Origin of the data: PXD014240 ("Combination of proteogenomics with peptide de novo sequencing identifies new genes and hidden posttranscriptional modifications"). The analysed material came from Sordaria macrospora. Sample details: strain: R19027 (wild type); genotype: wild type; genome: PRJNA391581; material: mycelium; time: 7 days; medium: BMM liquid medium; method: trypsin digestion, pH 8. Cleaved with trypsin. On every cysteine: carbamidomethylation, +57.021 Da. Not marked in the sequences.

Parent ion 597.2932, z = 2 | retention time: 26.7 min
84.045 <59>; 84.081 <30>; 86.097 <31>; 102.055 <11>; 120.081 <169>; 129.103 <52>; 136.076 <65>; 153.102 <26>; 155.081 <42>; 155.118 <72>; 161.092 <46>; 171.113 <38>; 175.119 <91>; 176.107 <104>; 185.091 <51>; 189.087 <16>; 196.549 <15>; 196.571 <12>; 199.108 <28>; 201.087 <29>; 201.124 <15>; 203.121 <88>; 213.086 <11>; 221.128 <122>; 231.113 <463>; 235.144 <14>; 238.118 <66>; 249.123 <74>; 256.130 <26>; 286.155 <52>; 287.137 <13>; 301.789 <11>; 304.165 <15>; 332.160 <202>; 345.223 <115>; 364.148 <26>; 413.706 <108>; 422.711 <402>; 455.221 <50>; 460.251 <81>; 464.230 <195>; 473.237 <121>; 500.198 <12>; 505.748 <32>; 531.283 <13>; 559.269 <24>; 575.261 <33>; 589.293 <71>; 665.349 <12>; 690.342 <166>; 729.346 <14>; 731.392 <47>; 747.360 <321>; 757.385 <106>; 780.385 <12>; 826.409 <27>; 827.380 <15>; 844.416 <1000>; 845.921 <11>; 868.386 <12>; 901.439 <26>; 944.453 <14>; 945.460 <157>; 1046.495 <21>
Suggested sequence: FTTPGTEDAVR, 99%
Formula: C51H80N14O19; Monoisotopic mass: 1192.5724 Da; Mass error: -0.5 ppm; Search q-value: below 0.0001; Protein match: Actin-related protein 4 (SMACR_05805, A0A8S8ZLA6); Taxon: Sordaria macrospora; Observed mass: 1192.572 Da; Order not fixed by the main ion series: F1-T2, A9-V10
Ion assignments:
Imm-E-H2O: 84.045
Imm-E: 102.055
Imm-F: 120.081
internal PG: 155.081
internal AV: 171.113
y1: 175.119
internal TP: 199.108
a2: 221.128
b2-H2O: 231.113
internal TPG-H2O: 238.118
b2: 249.123
internal TPG: 256.130
b3-H2O: 332.160
y3: 345.223
y8-H2O++: 413.706
y8++: 422.711
y4: 460.251
y9-H2O++: 464.230
y9++: 473.237
internal PGTED: 500.198
y5: 589.293
y6: 690.342
y7-H2O: 729.346
y7: 747.360
y8-H2O: 826.409
y8-NH3: 827.380
y8: 844.416
y9: 945.460